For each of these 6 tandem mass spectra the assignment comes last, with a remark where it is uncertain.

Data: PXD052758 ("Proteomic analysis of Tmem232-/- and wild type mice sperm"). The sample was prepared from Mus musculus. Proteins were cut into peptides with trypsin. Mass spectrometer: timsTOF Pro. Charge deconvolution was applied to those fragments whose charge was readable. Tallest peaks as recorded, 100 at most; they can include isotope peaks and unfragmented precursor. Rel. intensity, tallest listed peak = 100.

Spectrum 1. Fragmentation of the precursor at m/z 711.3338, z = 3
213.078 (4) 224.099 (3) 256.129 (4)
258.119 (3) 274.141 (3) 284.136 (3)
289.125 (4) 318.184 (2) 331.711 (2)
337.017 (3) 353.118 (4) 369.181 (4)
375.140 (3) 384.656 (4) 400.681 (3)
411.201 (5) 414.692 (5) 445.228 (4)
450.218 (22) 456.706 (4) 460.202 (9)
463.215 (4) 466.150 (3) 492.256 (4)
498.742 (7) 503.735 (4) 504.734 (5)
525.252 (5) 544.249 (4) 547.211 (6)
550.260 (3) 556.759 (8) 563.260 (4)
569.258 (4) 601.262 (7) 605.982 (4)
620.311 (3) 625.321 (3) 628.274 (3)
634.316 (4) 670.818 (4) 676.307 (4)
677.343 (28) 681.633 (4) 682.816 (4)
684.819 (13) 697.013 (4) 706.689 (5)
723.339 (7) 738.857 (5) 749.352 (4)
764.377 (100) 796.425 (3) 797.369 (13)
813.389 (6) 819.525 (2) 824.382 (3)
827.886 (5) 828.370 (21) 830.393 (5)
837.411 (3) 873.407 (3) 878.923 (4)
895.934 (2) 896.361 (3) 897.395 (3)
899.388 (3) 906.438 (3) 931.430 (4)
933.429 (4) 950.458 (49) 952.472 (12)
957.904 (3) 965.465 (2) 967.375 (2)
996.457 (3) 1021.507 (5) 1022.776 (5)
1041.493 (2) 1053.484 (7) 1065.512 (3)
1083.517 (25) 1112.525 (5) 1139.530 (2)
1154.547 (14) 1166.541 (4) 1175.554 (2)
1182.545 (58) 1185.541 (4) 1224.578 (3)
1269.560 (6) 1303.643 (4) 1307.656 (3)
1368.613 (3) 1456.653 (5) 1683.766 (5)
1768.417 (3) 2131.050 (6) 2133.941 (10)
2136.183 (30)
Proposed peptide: unassigned
Neutral mass: 2130.980 Da

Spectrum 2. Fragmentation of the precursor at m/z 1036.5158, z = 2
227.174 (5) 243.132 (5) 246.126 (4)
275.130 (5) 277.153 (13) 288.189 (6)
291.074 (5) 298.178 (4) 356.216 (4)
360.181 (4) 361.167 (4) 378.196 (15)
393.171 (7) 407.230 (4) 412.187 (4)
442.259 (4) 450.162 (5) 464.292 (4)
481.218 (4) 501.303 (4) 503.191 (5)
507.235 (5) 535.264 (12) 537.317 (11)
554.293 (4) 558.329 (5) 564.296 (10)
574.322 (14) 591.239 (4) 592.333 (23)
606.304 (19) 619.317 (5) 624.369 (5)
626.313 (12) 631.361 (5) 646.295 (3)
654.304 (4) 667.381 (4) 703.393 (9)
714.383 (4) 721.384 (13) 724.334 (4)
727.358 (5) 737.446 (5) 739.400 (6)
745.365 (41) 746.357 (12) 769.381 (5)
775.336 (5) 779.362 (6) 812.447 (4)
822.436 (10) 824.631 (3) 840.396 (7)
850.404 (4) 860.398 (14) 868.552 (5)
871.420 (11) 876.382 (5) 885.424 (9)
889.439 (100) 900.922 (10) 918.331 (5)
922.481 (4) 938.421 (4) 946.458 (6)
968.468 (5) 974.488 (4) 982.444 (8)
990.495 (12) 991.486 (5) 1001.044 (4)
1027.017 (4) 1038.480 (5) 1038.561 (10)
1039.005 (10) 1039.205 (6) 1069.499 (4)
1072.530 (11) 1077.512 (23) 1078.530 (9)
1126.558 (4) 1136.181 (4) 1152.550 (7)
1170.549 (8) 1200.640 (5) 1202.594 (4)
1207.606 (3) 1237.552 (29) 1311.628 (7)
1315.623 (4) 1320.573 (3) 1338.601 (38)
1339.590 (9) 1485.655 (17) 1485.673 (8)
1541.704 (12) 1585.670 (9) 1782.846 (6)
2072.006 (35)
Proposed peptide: IELLC(+57.02)QDQVLDPNMDLR
Estimated probability: 35%
Neutral mass: 2071.017 Da
Identified fragments:
y6 745.365
p 2072.006
y7 860.398
y9 1072.530
b8-H2O 982.444
y6-H2O 727.358
b2 243.132
y14-NH3²⁺ 850.404
b3 356.216
y11 1315.623

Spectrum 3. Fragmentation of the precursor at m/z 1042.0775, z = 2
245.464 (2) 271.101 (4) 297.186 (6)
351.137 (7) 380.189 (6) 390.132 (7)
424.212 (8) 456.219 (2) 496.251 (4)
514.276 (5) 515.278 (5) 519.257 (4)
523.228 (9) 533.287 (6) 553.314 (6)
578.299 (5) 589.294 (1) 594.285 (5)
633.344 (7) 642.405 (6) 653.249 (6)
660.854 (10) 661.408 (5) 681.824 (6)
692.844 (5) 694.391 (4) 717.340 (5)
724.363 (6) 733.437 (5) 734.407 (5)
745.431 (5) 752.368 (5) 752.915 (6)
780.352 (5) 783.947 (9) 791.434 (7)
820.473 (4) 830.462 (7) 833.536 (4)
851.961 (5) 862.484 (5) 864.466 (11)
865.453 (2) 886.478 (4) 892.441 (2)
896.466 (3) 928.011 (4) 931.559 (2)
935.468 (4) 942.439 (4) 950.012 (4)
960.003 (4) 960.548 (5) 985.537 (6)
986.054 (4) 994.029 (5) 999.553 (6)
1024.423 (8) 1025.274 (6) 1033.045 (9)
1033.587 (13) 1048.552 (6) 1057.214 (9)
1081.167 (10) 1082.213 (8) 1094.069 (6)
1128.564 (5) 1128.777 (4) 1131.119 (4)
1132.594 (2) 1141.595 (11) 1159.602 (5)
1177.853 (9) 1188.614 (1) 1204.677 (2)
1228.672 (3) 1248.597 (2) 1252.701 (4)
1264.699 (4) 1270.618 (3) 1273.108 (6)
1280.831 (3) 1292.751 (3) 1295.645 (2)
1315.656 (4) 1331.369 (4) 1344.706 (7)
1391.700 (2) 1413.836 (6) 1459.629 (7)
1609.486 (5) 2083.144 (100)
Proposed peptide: APFTVKNALGVPM(+15.99)KVQPNR
Estimated probability: 25%
Alternative assignments: PTMIKYGINNIRELVGHK, 25%
More than one peptide fits the precursor and some of the fragments.
Neutral mass: 2082.140 Da
Identified fragments for the leading candidate:
p 2083.144
y10 1141.595
b10 999.553
y8 985.537
y4 514.276

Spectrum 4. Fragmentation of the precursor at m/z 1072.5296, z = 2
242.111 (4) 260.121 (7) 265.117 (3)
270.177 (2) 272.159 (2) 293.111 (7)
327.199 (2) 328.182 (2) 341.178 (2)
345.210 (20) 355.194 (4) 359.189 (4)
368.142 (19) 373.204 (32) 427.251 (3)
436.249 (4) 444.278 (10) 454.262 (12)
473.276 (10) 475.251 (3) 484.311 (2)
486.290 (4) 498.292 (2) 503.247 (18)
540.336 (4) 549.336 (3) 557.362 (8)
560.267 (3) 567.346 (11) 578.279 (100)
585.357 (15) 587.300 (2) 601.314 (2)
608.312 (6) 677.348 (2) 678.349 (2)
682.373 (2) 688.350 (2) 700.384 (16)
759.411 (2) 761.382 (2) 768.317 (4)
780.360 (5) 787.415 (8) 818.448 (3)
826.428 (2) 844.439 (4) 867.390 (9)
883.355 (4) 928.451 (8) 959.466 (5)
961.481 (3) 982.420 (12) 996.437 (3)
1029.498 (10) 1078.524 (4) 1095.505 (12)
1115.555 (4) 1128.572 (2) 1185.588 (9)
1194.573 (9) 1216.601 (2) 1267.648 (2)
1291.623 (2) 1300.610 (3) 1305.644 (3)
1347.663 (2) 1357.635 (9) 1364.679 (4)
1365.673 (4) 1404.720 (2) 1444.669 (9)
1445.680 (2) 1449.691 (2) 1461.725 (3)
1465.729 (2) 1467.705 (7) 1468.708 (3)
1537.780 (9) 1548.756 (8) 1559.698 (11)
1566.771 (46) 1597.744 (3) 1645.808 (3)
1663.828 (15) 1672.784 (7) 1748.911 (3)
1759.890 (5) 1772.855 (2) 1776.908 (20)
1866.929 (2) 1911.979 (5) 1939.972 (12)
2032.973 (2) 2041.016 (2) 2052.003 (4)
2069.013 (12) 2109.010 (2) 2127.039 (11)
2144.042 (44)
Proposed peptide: no confident match
Neutral mass: 2143.045 Da

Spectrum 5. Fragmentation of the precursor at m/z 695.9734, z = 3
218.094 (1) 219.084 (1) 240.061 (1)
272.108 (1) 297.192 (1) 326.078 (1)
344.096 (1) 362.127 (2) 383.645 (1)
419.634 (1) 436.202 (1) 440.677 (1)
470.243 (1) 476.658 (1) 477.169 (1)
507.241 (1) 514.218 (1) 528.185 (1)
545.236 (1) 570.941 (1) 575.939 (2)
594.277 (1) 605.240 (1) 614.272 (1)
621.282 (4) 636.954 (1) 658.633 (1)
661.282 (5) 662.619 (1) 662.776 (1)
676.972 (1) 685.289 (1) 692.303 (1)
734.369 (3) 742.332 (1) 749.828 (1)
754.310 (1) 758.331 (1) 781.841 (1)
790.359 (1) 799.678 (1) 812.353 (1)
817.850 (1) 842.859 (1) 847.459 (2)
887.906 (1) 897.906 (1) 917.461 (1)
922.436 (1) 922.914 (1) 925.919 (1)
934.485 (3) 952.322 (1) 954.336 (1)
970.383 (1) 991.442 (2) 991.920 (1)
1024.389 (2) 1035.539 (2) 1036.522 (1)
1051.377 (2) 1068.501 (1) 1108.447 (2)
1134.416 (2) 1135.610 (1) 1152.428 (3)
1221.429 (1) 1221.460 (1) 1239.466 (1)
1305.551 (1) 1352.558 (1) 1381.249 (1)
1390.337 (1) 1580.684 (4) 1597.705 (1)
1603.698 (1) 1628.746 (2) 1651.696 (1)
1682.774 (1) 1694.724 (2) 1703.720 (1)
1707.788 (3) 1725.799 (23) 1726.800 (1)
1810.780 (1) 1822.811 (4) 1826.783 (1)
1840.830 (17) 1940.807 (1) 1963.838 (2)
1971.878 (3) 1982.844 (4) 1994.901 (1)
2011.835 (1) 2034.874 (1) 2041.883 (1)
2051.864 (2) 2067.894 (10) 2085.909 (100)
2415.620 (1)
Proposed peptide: unknown
Neutral mass: 2084.898 Da

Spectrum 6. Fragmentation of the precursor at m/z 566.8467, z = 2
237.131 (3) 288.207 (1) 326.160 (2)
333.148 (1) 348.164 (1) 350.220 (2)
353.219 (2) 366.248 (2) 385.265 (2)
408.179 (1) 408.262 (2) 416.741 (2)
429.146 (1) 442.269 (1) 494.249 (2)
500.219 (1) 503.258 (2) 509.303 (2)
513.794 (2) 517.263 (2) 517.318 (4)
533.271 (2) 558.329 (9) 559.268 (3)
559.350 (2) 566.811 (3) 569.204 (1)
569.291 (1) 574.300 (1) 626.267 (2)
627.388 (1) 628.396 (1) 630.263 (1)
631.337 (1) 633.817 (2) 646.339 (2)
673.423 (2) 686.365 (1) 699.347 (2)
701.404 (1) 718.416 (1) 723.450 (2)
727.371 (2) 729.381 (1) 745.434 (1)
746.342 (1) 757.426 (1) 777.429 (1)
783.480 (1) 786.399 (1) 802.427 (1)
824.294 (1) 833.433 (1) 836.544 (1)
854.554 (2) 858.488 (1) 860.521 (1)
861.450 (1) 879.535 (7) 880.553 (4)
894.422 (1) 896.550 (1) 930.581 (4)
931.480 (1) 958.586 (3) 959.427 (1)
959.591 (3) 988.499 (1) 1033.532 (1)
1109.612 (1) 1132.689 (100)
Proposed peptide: not identified
Neutral mass: 1131.679 Da